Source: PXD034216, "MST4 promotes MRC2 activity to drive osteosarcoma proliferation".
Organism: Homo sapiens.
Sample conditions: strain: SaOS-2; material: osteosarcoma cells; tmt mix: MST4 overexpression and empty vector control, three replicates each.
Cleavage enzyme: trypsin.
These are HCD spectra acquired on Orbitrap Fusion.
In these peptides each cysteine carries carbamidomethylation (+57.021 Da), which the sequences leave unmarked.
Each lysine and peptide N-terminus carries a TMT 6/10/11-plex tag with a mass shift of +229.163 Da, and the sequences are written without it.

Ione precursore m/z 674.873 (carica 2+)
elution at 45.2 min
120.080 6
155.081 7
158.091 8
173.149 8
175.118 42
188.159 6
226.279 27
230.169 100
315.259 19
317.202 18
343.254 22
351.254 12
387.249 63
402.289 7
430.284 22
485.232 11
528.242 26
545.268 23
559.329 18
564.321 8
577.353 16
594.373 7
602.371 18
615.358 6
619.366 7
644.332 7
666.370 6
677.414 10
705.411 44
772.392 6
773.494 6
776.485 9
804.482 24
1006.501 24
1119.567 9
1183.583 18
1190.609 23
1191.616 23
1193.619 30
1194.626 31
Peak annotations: 175.118: y1 +R | 545.268: y5 | 644.332: y6 +V | 772.392: y7 +Q | 1006.501: y9 +SF | 343.254: b1 +L | 430.284: b2 +S | 577.353: b3 +F | 705.411: b4 +Q | 804.482: b5 +V | 158.091: y1-NH3 | 528.242: y5-NH3 | 315.259: a1 | 402.289: a2 | 677.414: a4 | 776.485: a5 | 120.080: imm F | 230.169: cleaved tag
Candidate: LSFQVPGSER
P(correct): 99%
PTMs: only the fixed ones
Formula: C57[13C]4H98N15[15N]O18
Calculated mass: 1347.7350 Da
Explained intensity: 54%
Species: Homo sapiens
Measured neutral mass: 1347.731 Da
Order not shown by the fragments: P6-E9